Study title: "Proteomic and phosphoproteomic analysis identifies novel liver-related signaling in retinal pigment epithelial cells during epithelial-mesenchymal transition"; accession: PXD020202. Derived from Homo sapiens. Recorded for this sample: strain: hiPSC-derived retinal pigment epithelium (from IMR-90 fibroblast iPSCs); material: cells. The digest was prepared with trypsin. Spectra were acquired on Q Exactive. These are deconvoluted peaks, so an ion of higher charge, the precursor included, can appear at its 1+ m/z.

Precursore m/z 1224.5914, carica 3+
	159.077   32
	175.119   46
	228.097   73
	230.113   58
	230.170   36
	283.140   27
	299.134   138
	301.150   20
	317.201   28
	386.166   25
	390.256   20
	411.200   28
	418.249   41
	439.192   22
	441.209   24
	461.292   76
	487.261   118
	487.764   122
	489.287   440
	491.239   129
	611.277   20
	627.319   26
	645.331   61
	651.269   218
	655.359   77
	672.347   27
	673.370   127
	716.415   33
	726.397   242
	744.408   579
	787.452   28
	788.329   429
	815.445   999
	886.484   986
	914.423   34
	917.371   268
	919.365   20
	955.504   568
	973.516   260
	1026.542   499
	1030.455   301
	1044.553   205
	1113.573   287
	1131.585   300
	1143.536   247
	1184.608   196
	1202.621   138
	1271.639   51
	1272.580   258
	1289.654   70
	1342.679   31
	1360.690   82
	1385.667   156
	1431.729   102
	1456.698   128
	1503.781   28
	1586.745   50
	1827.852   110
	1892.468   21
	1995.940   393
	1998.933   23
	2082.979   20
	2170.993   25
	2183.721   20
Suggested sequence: [+229.1629]-STAPSAAASASASAAASSPAGGGAEALELLEHC[+57.0215]GVC[+57.0215]R, secure
Chemical formula: C147[13C]4H248N45[15N]O56S2 | Calculated monoisotopic mass: 3670.7518 Da | Mass error: +0.1 ppm | Share of listed intensity explained: 92% | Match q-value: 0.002 | Source protein: Transcription intermediary factor 1-beta (TRIM28, Q13263) | Protein positions: 33-69 | Taxon: Homo sapiens | Measured neutral mass: 3670.752 Da
Fragment assignments: 815.445 is b7, 886.484 is b8, 744.408 is b6, 955.504 is b9-H2O, 1026.542 is b10-H2O, 489.287 is b3, 788.329 is y6, 1995.940 is y19, 1030.455 is y8, 1131.585 is b11, 1113.573 is b11-H2O, 917.371 is y7, 973.516 is b9, 1272.580 is y10, 1143.536 is y9, 726.397 is b6-H2O, 651.269 is y5, 1044.553 is b10, 1184.608 is b12-H2O, 1385.667 is y11, 1202.621 is b12, 491.239 is y4, 1456.698 is y12, 673.370 is b5, 1827.852 is y17, 1431.729 is b15, 1360.690 is b14, 655.359 is b5-H2O, 461.292 is a3, 1289.654 is b13, 230.113 is int. SAA, 1271.639 is b13-H2O, 175.119 is y1, 418.249 is b2, 230.170 is whole tag, 914.423 is y17++, 716.415 is a6, 159.077 is int. SA, 1342.679 is b14-H2O, 411.200 is int. PAGGGA, 787.452 is a7, 317.201 is b1, 283.140 is int. PAGG, 301.150 is int. SAAA, 2082.979 is y20, 390.256 is a2